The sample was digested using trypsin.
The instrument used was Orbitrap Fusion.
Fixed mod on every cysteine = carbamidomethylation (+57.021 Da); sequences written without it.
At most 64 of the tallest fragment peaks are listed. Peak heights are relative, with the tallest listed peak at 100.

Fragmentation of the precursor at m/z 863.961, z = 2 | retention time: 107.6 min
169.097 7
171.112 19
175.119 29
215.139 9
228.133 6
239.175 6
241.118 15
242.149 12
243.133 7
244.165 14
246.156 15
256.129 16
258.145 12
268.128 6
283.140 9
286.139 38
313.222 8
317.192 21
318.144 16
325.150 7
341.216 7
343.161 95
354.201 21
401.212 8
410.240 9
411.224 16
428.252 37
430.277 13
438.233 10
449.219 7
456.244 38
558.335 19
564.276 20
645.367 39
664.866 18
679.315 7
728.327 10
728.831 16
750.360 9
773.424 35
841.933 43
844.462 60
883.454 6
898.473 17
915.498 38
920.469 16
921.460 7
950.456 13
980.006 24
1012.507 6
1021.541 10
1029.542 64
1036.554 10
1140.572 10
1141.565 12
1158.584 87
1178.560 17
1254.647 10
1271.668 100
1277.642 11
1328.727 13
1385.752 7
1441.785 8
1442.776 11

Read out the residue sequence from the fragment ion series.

The precursor sits at m/z 863.961 with charge 2+, so the neutral mass is 1725.907 Da.

y ions: C-terminus first, starting mass water plus a proton (19.018):
y1 175.119: +156.101 = R
y2 246.156: +71.037 = A
y3 317.192: +71.036 = A
y4 430.277: +113.085 = L/I
y? 558.335: +128.058 = possibly Q, or A + G
y? 645.367: +87.032 = S
y? 773.424: +128.057 = Q
y? 844.462: +71.038 = A
y? 915.498: +71.036 = A
y? 1029.542: +114.044 = N
y? 1158.584: +129.042 = E
y? 1271.668: +113.084 = L/I
y? 1441.785: +170.117 = possibly A + V, or G + L/I
From the final y ion to the full peptide (MH+): 285.13 = possibly E + R, or V + W

b-ion ladder, read starting at the N-terminus, from a single proton (1.007):
b? 286.139: +285.132 = possibly E + R, or V + W
b? 343.161: +57.022 = G
b? 456.244: +113.083 = L/I
b? 883.454: +427.210 = a gap (residues unknown)

Putting the steps together: [285.132 Da]GLLENAAQS[128.058 Da]LAAR. This is not a full sequence. L is written for L/I.

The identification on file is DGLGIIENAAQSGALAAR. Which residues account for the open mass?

The gap of 285.132 is DGL, calculated 285.132.
The gap of 128.058 is GA, calculated 128.059.
Calculated mass 1725.901 Da; observed 1725.907 Da.

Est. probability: 99%
Fragment ions: 175.119 (y1) | 246.156 (y2) | 317.192 (y3) | 430.277 (y4) | 558.335 (y6) | 645.367 (y7) | 773.424 (y8) | 844.462 (y9) | 915.498 (y10) | 1029.542 (y11) | 1158.584 (y12) | 1271.668 (y13) | 1441.785 (y15) | 286.139 (b3) | 343.161 (b4) | 456.244 (b5) | 883.454 (b9) | 898.473 (y10-NH3) | 1012.507 (y11-NH3) | 1140.572 (y12-H2O) | 1141.565 (y12-NH3) | 1254.647 (y13-NH3) | 268.128 (b3-H2O) | 325.150 (b4-H2O) | 438.233 (b5-H2O) | 258.145 (a3) | 428.252 (a5) | 171.112 (int(GL)) | 215.139 (int(IE-CO)) | 228.133 (int(GLG)) | 242.149 (int(GAL)) | 243.133 (int(IE)) | 341.216 (int(GLGI)) | 1442.776 (y15 iso1)